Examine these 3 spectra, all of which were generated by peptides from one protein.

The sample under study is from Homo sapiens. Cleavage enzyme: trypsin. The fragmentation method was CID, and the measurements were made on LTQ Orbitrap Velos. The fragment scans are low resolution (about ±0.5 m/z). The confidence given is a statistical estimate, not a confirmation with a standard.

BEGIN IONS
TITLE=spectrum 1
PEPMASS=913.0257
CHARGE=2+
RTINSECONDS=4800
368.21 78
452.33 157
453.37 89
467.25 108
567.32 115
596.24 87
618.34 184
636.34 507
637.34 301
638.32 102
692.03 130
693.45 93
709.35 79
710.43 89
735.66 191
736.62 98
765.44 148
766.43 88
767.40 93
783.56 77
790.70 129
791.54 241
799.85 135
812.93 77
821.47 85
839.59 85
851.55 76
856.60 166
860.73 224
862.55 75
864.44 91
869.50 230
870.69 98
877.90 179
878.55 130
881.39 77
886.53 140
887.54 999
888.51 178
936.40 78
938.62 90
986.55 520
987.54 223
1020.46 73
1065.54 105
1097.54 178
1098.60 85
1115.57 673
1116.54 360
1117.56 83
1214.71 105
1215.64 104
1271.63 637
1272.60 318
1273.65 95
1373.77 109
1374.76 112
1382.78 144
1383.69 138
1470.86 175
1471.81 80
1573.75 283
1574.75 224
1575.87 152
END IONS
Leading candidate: LLQAQGVEVPSK(+8.01)DSLPK(+8.01)
ID confidence: 99%
Identified fragments: 452.33 y(4)+, 567.32 y(5)+, 636.34 y(12)++, 693.45 b(7)-NH3+, 710.43 b(7)+, 799.85 y(15)++, 821.47 b(8)-H2O+, 839.59 b(8)+, 856.60 y(16)++, 869.50 y(8)-H2O+, 870.69 y(8)-H2O+ iso1, 887.54 y(8)+, 888.51 y(8)+ iso1, 938.62 b(9)+, 986.55 y(9)+, 987.54 y(9)+ iso1, 1097.54 y(10)-H2O+, 1098.60 y(10)-H2O+ iso1, 1115.57 y(10)+, 1116.54 y(10)+ iso1, 1214.71 y(11)+, 1271.63 y(12)+, 1272.60 y(12)+ iso1, 1373.77 b(13)+, 1374.76 b(13)+ iso1, 1382.78 y(13)-NH3+, 1383.69 y(13)-NH3+ iso1, 1470.86 y(14)+, 1471.81 y(14)+ iso1, 1573.75 b(15)+, 1574.75 b(15)+ iso1

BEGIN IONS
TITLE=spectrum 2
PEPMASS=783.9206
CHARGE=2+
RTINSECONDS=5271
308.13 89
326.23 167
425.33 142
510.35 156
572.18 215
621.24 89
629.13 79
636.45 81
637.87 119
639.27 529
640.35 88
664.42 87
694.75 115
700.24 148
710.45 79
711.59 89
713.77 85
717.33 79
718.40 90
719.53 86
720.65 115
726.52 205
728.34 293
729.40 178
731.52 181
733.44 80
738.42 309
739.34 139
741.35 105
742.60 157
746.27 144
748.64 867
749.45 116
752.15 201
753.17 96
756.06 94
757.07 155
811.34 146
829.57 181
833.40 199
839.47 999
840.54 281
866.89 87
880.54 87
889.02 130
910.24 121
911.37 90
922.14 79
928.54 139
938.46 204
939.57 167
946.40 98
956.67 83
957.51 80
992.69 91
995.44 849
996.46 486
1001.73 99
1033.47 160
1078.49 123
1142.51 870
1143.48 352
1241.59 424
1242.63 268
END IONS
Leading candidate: DPIVM(+15.99)GVTVEAGQVK(+8.01)
ID confidence: 99%
Identified fragments: 308.13 b(3)-H2O+, 326.23 b(3)+, 425.33 b(4)+, 510.35 y(5)+, 572.18 b(5)+, 621.24 y(12)++ or y(6)-H2O+, 629.13 b(6)+, 639.27 y(6)+, 640.35 y(6)+ iso1, 710.45 b(7)-H2O+, 717.33 y(14)-H2O++, 726.52 y(14)++, 728.34 b(7)+, 729.40 b(7)+ iso1, 738.42 y(7)+, 739.34 y(7)+ iso1, 811.34 b(8)-H2O+, 839.47 y(8)+, 840.54 y(8)+ iso1, 928.54 b(9)+, 938.46 y(9)+, 995.44 y(10)+, 996.46 y(10)+ iso1, 1142.51 y(11)+, 1143.48 y(11)+ iso1, 1241.59 y(12)+, 1242.63 y(12)+ iso1

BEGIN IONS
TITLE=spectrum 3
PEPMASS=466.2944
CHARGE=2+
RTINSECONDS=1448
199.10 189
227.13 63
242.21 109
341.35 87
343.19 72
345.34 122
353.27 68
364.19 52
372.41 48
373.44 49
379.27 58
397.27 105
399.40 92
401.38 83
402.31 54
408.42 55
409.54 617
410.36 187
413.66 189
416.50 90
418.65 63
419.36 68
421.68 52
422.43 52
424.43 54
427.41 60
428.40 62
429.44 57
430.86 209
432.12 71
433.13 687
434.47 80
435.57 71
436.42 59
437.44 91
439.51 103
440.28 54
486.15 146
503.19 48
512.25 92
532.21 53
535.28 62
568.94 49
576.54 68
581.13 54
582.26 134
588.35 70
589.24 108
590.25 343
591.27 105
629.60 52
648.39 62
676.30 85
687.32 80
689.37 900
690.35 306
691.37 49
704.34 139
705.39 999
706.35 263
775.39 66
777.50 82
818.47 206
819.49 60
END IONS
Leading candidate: ILGK(+8.01)DLEK(+8.01)
ID confidence: 99%
Identified fragments: 199.10 a(2)+, 227.13 b(2)+, 379.27 y(3)-H2O+, 397.27 y(3)+, 409.54 y(7)++, 512.25 y(4)+, 535.28 b(5)+, 687.32 y(6)-H2O+, 705.39 y(6)+, 706.35 y(6)+ iso1, 777.50 b(7)+, 818.47 y(7)+, 819.49 y(7)+ iso1

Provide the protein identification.
Eukaryotic translation initiation factor 5B (EIF5B, O60841).

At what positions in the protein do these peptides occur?
LLQAQGVEVPSKDSLPK (425-441), ILGKDLEK (933-940), DPIVMGVTVEAGQVK (1106-1120).

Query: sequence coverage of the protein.
Of 1220 residues, they cover 40 (3%).